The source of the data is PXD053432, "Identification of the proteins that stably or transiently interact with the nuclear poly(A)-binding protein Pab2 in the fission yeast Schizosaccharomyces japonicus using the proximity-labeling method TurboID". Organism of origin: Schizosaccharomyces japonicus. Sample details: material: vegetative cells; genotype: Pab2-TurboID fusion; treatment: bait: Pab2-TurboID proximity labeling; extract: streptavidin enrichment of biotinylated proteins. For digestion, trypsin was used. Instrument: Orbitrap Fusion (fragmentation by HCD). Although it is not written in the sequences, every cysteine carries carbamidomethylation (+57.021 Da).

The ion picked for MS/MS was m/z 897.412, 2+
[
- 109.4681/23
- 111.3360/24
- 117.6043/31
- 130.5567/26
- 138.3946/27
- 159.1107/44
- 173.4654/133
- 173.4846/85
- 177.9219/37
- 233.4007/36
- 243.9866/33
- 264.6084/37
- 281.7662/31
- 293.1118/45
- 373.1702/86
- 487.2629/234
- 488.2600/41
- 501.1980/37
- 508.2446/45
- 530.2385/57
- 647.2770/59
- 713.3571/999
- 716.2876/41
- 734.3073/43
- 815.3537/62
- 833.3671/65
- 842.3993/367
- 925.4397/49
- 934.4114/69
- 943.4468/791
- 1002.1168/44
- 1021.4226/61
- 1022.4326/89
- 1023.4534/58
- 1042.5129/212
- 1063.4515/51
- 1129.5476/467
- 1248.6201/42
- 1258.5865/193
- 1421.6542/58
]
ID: SVGEYESVTEPEPNTR (prob. 99%)
Share of listed intensity explained: 76% | Cleavages seen: 8 of 15 | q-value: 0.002 | Protein match: RNA-binding protein (rmn1, B6K5G4) | Location: 521-536 | Observed mass: 1792.809 Da | Cleavage: one end was not made by the enzyme
Labelled peaks: 713.3571 is y_6, 943.4468 is y_8, 1129.5476 is y_10, 842.3993 is y_7, 487.2629 is y_4, 1042.5129 is y_9, 1258.5865 is y_11, 373.1702 is b_4, 934.4114 is b_9-H2O, 833.3671 is b_8-H2O, 1421.6542 is y_12, 1063.4515 is b_10-H2O, 925.4397 is y_8-H2O, 293.1118 is EY internal, 159.1107 is a_2